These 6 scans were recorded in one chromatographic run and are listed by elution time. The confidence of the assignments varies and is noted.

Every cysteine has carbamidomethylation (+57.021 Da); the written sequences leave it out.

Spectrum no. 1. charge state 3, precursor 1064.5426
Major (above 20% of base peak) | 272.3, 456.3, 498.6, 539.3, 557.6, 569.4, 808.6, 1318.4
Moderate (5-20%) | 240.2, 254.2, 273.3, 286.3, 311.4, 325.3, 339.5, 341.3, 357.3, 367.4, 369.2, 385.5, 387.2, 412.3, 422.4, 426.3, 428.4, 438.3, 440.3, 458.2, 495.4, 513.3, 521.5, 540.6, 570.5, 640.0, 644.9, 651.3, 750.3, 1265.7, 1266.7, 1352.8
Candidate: AVTIATPATAAPAAVSAATTTSAQEEPAAAPEPR as its M+1 isotope
Est. probability: 0.80
Next best: none in contention
What each peak is: 254.2 (b3-H2O or y2-H2O), 272.3 (y2 or b3), 357.3 (a4), 367.4 (b4-H2O), 385.5 (b4), 428.4 (a5), 438.3 (b5-H2O), 456.3 (b5), 498.6 (y4), 539.3 (b6-H2O), 557.6 (b6), 569.4 (y5), 570.5 (y5 M+1), 808.6 (y8), 1265.7 (y12), 1266.7 (y12 M+1), 1352.8 (y13)

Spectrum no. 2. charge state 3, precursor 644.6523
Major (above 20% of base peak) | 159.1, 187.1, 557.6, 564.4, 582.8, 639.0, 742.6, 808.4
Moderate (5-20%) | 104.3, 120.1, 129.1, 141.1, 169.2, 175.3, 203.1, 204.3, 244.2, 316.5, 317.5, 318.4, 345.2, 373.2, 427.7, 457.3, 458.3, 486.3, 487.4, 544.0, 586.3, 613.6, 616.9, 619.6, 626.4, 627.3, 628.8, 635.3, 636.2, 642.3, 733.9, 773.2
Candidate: unassigned

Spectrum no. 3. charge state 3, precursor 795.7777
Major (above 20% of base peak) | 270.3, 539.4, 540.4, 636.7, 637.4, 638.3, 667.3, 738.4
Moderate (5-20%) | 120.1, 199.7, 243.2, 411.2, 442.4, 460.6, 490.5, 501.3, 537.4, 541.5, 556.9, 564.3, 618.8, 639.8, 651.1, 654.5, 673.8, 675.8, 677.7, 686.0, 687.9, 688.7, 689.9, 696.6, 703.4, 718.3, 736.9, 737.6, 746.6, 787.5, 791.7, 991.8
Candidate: DKEGPSSIVQAPPVLEVVPPLGR as its M+1 isotope
Est. probability: 0.85
Next best: none in contention
What each peak is: 270.3 (y5^2+), 442.4 (y4), 490.5 (y9^2+), 539.4 (y5), 540.4 (y5 M+1), 556.9 (b11^2+), 637.4 (y12^2+), 638.3 (y6), 703.4 (b14^2+), 737.6 (y7)

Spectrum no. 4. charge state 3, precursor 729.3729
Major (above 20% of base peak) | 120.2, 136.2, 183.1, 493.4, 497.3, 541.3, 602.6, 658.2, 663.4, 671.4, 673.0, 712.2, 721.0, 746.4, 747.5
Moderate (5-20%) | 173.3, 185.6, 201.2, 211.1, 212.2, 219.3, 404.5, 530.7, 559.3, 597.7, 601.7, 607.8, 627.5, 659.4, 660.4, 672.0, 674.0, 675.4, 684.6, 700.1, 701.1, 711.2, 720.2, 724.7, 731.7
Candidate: unknown

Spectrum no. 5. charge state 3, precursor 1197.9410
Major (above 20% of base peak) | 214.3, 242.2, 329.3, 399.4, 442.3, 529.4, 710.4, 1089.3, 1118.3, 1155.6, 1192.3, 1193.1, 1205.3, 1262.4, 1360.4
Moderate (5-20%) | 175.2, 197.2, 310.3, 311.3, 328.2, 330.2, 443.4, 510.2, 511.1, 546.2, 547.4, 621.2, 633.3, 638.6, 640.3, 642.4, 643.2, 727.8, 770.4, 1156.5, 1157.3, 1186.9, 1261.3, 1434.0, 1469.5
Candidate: QLSPTEAFPVLVGDMDNSGSLN(deam)AQVIHQLSPGLR
Est. probability: 0.30
Next best: QLSPTEAFPVLVGDMDNSGSLNAQ(deam)VIHQLSPGLR (0.25); QLSPTEAFPVLVGDMDN(deam)SGSLNAQVIHQLSPGLR (0.15); QLSPTEAFPVLVGDMDNSGSLNAQVIHQ(deam)LSPGLR (0.10)
The peaks do not settle the modification site.
What each peak is (best match): 175.2 (y1), 214.3 (a2), 242.2 (b2), 311.3 (b3-H2O), 328.2 (y3-NH3), 329.3 (b3), 442.3 (y4), 443.4 (y4 M+1), 510.2 (b5-NH3), 529.4 (y5), 642.4 (y6), 710.4 (b7-NH3), 770.4 (y7), 1155.6 (y22^2+ or y33^3+), 1192.3 (parent-H2O^3+), 1205.3 (y23^2+)

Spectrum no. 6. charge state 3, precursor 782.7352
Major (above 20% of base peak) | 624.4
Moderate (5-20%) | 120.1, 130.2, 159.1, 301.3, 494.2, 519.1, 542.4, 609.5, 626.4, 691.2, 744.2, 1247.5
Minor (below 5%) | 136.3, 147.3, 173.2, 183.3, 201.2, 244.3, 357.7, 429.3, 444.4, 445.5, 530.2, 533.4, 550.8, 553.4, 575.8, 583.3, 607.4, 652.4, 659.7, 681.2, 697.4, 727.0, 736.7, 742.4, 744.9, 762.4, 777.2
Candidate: no peptide assigned

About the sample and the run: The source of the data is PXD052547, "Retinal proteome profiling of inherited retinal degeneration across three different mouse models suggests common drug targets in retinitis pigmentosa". Sampled organism(s): Mus musculus. Recorded for this sample: material: retina; genotype: RhoP23H/WT heterozygous; health: retinitis pigmentosa model (autosomal dominant). The digestion used trypsin. MS instrument: Orbitrap Fusion Lumos | fragmentation: HCD. MS2 resolution: low (0.5 m/z tolerance).